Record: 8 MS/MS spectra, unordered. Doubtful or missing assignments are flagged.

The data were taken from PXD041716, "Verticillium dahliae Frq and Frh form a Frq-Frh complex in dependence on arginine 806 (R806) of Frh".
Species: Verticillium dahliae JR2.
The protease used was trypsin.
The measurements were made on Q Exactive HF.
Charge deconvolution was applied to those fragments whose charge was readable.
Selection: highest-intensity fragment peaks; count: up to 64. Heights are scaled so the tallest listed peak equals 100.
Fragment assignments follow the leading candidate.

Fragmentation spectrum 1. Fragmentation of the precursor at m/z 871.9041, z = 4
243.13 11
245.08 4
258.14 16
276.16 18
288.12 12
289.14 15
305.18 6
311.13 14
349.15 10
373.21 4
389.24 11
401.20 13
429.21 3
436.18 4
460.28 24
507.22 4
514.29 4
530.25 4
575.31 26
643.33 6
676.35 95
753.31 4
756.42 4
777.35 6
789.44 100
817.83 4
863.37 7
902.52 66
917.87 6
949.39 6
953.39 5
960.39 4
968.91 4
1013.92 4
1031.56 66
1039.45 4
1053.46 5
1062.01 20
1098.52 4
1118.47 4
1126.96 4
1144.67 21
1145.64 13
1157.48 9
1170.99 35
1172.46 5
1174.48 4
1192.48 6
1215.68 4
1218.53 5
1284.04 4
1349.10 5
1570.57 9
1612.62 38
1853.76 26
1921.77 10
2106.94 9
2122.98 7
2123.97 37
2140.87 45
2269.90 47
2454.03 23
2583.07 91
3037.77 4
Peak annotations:
243.13	internal-LE
245.08	internal-DE
258.14	y2-H2O
276.16	y2
288.12	internal-TAD
349.15	b3
389.24	y3
401.20	internal-ITDA
436.18	b4
460.28	y4
507.22	b5
575.31	y5
676.35	y6
777.35	b8
789.44	y7
902.52	y8
949.39	b10
1031.56	y9
1062.01	y19++
1174.48	b13-H2O
1192.48	b13
1215.68	y11
1612.62	b17
1853.76	b19
2122.98	y19
2140.87	b22
2269.90	b23
2454.03	b25
2583.07	b26
First choice: YGQSAGNVGDEGGVAPDIQTADEALELITDAIEK, carrying a calcium ion in place of two protons (+37.947 Da) at an undetermined site
Conf.: 90%
Source protein: Enolase (BJF96_g7533, A0A2J8FR21)
Residues: 201-234
Taxon: Verticillium dahliae

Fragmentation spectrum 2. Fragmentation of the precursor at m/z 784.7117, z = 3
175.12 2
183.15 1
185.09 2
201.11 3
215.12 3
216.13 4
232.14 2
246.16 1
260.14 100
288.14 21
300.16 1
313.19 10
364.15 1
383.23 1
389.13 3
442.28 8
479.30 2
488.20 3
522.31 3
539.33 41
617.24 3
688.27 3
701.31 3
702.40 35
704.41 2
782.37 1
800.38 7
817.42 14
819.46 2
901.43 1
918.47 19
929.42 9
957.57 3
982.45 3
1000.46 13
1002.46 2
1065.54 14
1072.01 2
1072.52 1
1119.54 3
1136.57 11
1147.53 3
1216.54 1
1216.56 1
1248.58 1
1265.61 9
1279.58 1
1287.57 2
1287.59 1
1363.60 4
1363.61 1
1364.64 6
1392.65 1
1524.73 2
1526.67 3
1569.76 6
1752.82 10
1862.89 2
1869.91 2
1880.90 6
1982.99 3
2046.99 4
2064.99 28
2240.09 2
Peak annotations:
175.12	y1
185.09	internal-PS
216.13	internal-SK
232.14	y2
260.14	a2
288.14	b2
300.16	internal-VEA
313.19	internal-PSK
364.15	internal-FTD
389.13	internal-PMC[Carbamidomethyl]
442.28	y4
488.20	internal-PMC[Carbamidomethyl]V
522.31	y5-NH3
539.33	y5
617.24	internal-PMC[Carbamidomethyl]VE
701.31	internal-PSKPMC[Carbamidomethyl]
702.40	y6
817.42	y7
918.47	y8
1065.54	y9
1119.54	y10-NH3
1136.57	y10
1216.56	b10
1248.58	y11-NH3
1265.61	y11
1287.59	b11
1752.82	y15
1862.89	y16-H2O
1880.90	y16
2046.99	y18-H2O
2064.99	y18
First choice: [Carbamyl]-MIPSKPMC[Carbamidomethyl]VEAFTDYPPLGR
Conf.: 85%
Backbone bonds with an ion: 13 of 19
Order taken from the database: M1-I2, P3-S4, P6-V9, P17-L18

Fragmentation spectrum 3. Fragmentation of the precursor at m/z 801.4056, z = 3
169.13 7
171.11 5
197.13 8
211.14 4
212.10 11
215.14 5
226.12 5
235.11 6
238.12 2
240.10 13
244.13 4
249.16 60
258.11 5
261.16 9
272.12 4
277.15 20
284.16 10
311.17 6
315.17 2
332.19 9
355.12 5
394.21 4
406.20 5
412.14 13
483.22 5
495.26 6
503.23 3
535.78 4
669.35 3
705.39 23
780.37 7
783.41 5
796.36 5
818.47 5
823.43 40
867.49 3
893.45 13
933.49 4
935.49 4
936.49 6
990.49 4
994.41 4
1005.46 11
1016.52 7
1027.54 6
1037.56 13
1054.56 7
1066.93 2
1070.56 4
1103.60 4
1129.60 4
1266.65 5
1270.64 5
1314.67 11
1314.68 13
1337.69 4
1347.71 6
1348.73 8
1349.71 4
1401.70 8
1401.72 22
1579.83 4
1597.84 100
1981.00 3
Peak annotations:
169.13	internal-VP-CO
197.13	internal-VP
211.14	internal-IP
235.11	internal-YA
240.10	internal-EQ-H2O
244.13	y2-NH3
249.16	a2
258.11	internal-EQ
261.16	y2
272.12	internal-DGV
277.15	b2
284.16	internal-PVS
315.17	y3-NH3
332.19	y3
406.20	b3
495.26	y4
535.78	y9++
705.39	y6
818.47	y7
933.49	y8
990.49	y18-NH3++
1070.56	y9
1314.68	y11
1401.72	y12
1579.83	y14-H2O
1597.84	y14
First choice: YIEQDGVPVSPFHDIPLYANK
Conf.: 99%
Backbone bonds with an ion: 12 of 20
Source protein: Inorganic pyrophosphatase (BJF96_g1998, A0A2J8CCJ2)
Residues: 21-41
Taxon: Verticillium dahliae
Order taken from the database: Y1-I2, Q4-V7, P8-V9, P11-F12, P16-L17, N20-K21

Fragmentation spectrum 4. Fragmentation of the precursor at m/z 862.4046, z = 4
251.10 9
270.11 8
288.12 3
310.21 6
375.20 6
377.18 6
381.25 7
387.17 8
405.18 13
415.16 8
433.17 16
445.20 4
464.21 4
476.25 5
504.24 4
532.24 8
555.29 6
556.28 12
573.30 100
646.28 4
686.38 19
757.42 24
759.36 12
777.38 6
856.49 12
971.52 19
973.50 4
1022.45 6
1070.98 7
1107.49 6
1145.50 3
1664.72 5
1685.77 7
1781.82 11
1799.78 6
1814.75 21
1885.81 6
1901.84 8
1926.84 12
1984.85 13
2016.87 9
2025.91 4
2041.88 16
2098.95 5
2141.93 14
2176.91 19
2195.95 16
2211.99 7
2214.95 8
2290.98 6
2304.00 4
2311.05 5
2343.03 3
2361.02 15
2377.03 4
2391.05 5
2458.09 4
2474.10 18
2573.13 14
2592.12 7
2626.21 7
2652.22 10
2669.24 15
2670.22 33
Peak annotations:
251.10	internal-SY
270.11	b3-H2O
288.12	b3
310.21	internal-IPV
375.20	y3
377.18	internal-YVN
381.25	internal-PVIA
433.17	b4-H2O
464.21	internal-SYVN
476.25	y4
532.24	b5-H2O
555.29	y5-H2O
556.28	y5-NH3
573.30	y5
646.28	b6-H2O
686.38	y6
757.42	y7
759.36	b7-H2O
777.38	b7
856.49	y8
971.52	y9
973.50	b9
1145.50	y20++
1685.77	y15
1901.84	y17
2016.87	y18
2176.91	y19
2195.95	b20-H2O
2343.03	y21-H2O
2361.02	y21
2377.03	b21
2458.09	b22-H2O
2474.10	y22
2652.22	y24-H2O
2670.22	y24
First choice: EASYVNIPVIALC[Carbamidomethyl]DTDSPTEYVDVAIPTNNK with a calcium ion in place of two protons (+37.947 Da); the site is not settled
Conf.: 90%
Source protein: Small ribosomal subunit protein uS2 (RPS0, A0A2J8CH84)
Residues: 138-168
Taxon: Verticillium dahliae

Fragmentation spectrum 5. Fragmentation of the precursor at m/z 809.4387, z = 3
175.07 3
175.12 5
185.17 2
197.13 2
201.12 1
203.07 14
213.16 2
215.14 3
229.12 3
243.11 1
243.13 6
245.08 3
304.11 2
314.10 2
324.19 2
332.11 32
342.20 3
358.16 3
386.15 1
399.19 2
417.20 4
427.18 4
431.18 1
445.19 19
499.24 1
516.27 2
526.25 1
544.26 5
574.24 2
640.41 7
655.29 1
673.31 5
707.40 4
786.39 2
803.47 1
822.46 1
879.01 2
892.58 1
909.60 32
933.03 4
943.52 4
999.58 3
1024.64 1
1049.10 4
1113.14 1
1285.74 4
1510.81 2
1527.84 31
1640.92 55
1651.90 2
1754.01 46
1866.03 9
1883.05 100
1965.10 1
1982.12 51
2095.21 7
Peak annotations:
175.07	a2
175.12	y1
185.17	internal-LV-CO
201.12	internal-VE-CO
203.07	b2
213.16	internal-LV
215.14	internal-EL-CO
229.12	internal-VE
243.11	internal-NQ
243.13	internal-EL
245.08	internal-DE
304.11	a3
314.10	b3-H2O
324.19	internal-ELV-H2O
332.11	b3
342.20	internal-ELV
358.16	internal-DEL
417.20	a4
427.18	b4-H2O
445.19	b4
516.27	a5
526.25	b5-H2O
544.26	b5
640.41	y6
655.29	b6-H2O
673.31	b6
707.40	y12++
786.39	b7
892.58	y8-NH3
909.60	y8
933.03	y16-H2O++
1024.64	y9
1285.74	y11
1510.81	y13-NH3
1527.84	y13
1640.92	y14
1754.01	y15
1866.03	y16-NH3
1883.05	y16
1965.10	y17-NH3
1982.12	y17
2095.21	y18
First choice: SDELVEIINQNFDLRPGVIVR
Conf.: 99%
Backbone bonds with an ion: 13 of 20
Order taken from the database: S1-D2, N11-F12, L14-R15, P16-V20

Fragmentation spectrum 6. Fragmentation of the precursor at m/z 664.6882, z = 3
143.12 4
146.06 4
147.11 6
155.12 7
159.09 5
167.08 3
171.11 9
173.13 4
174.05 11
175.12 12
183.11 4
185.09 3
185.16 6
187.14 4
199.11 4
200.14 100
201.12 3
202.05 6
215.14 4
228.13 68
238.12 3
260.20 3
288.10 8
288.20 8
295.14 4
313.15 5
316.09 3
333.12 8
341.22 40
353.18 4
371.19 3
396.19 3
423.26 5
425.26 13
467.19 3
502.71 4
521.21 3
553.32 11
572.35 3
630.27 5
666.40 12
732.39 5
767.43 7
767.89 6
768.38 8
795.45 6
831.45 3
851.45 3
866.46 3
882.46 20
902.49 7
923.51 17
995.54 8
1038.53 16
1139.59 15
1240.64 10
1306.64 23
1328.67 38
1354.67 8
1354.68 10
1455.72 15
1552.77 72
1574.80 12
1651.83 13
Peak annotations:
171.11	internal-PT-CO
175.12	y1
199.11	internal-PT
200.14	a2
228.13	b2
288.20	y2
295.14	internal-PTN-H2O
313.15	internal-PTN
341.22	b3
353.18	internal-QEL-H2O
371.19	internal-QEL
425.26	y3
553.32	y4
630.27	internal-PTNTTD
666.40	y5
767.89	y13-H2O++
768.38	y13-NH3++
795.45	y6
923.51	y7
1038.53	y8
1139.59	y9
1240.64	y10
1354.67	y11
1455.72	y12
1552.77	y13
1651.83	y14
First choice: [Carbamidomethyl]-GLLVPTNTTDQELQHLR
Conf.: 70%

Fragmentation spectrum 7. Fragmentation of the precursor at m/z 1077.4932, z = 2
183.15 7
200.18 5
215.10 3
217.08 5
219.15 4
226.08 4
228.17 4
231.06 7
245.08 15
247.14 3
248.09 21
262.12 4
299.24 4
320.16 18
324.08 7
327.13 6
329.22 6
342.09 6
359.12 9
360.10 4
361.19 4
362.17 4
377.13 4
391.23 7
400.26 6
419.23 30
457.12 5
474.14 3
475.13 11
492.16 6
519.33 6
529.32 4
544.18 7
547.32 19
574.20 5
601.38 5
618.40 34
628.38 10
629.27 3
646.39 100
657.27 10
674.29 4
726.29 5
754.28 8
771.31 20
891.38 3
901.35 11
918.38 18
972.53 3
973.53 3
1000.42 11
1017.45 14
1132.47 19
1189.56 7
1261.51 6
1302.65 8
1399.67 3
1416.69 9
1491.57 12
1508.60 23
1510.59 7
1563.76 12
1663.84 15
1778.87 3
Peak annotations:
200.18	a2
215.10	internal-VD
217.08	internal-DE-CO
219.15	internal-FV-CO
228.17	b2
231.06	y2-NH3
245.08	internal-DE
247.14	internal-FV
248.09	y2
262.12	internal-NF
320.16	internal-TAF
327.13	internal-PND
329.22	b3
359.12	y3-H2O
360.10	y3-NH3
361.19	internal-NFV
362.17	internal-FVD
377.13	y3
400.26	b4
419.23	internal-VTAF
474.14	y4-H2O
475.13	y4-NH3
492.16	y4
519.33	a5
529.32	b5-H2O
544.18	internal-PNDGC[Carbamidomethyl]
547.32	b5
574.20	y5-NH3
618.40	a6
628.38	b6-H2O
646.39	b6
657.27	internal-PNDGC[Carbamidomethyl]L
1189.56	b11
1302.65	b12
1399.67	b13-NH3
1416.69	b13
1491.57	y13-NH3
1508.60	y13
1563.76	b14
First choice: KVTAFVPNDGC[Carbamidomethyl]LNFVDEND
Conf.: 99%
Backbone bonds with an ion: 12 of 18
Order taken from the database: K1-V2, P7-C11, N18-D19

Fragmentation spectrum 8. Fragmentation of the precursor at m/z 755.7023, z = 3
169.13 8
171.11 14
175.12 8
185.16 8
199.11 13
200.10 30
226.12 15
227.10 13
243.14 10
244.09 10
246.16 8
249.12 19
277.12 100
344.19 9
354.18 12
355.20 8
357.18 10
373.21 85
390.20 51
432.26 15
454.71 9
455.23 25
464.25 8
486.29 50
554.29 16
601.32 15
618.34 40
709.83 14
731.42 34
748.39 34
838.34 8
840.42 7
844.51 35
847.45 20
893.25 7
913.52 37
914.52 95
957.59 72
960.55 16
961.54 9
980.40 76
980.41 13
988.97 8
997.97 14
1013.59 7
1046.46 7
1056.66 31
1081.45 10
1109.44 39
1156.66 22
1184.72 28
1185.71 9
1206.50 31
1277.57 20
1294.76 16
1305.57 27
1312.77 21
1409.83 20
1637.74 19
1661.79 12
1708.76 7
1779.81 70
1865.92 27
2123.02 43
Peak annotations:
199.11	internal-EP-CO
200.10	b3
227.10	internal-EP
355.20	y3-H2O
373.21	y3
486.29	y4
601.32	y5
748.39	y6
840.42	y14++
847.45	y7
960.55	y8
980.40	b10
988.97	y17-H2O++
997.97	y17++
1081.45	a11
1109.44	b11
1156.66	y10
1206.50	b12
1277.57	a13
1305.57	b13
1661.79	y14-H2O
1779.81	b17
1865.92	y16
2123.02	y19
First choice: AAGAESVQIDEPVLVFDLPEK, carrying a calcium ion in place of two protons (+37.947 Da) at an undetermined site
Conf.: 90%
Source protein: 5-methyltetrahydropteroyltriglutamate--homocysteine S-methyltransferase (BJF96_g7492, A0A2J8FR33)
Residues: 200-220
Taxon: Verticillium dahliae